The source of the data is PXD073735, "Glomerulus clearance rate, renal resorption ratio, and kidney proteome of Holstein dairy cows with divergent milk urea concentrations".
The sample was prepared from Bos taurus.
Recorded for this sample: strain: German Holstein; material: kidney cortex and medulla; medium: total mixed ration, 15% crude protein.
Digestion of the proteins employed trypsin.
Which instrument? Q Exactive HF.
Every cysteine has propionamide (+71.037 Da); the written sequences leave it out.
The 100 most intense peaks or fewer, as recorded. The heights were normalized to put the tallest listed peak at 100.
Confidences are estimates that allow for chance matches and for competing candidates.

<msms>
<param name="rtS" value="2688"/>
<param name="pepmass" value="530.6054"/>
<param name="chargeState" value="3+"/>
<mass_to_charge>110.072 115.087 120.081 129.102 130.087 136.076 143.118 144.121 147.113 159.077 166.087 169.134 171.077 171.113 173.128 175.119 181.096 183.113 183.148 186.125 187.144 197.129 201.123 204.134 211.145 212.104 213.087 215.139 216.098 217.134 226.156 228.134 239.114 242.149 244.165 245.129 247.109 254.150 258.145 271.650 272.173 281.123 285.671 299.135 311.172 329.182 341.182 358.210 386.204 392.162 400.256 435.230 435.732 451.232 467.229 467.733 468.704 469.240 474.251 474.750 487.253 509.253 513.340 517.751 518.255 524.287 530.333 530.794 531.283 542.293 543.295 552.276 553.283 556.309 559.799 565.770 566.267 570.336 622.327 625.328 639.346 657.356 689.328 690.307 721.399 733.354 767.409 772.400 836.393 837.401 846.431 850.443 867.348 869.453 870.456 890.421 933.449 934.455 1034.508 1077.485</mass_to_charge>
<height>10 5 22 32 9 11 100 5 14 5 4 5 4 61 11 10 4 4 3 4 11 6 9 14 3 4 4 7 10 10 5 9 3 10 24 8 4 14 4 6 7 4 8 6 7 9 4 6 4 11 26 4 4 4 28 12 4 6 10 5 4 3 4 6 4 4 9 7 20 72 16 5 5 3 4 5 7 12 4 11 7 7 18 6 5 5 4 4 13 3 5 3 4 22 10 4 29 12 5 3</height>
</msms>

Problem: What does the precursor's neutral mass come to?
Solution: Subtract 1.00728 from the m/z and multiply the result by 3: 1588.794 Da.

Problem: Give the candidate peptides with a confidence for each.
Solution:
1) AVASLNTPFM(ox)PSNPK [99%]

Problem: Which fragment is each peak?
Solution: 120.081 -> immonium F, 129.102 -> y1-H2O, 130.087 -> y1-NH3, 143.118 -> a2, 144.121 -> a2 M+1, 147.113 -> y1, 159.077 -> int AS, 171.113 -> b2, 173.128 -> int SL-CO, 183.113 -> int SL-H2O, 201.123 -> int SL, 212.104 -> int NP, 216.098 -> int NT, 217.134 -> int PF-CO, 226.156 -> y2-H2O, 228.134 -> int LN, 242.149 -> b3, 244.165 -> y2, 245.129 -> int PF, 258.145 -> int VAS, 271.650 -> y5^2, 281.123 -> int PSN-H2O, 299.135 -> int PSN, 311.172 -> b4-H2O, 329.182 -> b4, 341.182 -> y3-NH3, 358.210 -> y3, 386.204 -> int ASLN, 392.162 -> int PFM(ox), 435.230 -> y8-CH4SO^2, 435.732 -> y8-CH4SO^2 M+1, 467.229 -> y8^2, 467.733 -> y8^2 M+1, 517.751 -> y9^2, 518.255 -> y9^2 M+1, 524.287 -> y5-H2O, 542.293 -> y5, 543.295 -> y5 M+1, 556.309 -> b6, 565.770 -> y10-H2O^2, 566.267 -> y10-H2O^2 M+1, 625.328 -> y6-CH4SO, 639.346 -> b7-H2O, 657.356 -> b7, 689.328 -> y6, 772.400 -> y7-CH4SO, 836.393 -> y7, 837.401 -> y7 M+1, 869.453 -> y8-CH4SO, 870.456 -> y8-CH4SO M+1, 933.449 -> y8, 934.455 -> y8 M+1

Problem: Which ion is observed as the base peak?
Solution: m/z 143.118: a2, the first 2 residues (AV), charge 1+, minus CO.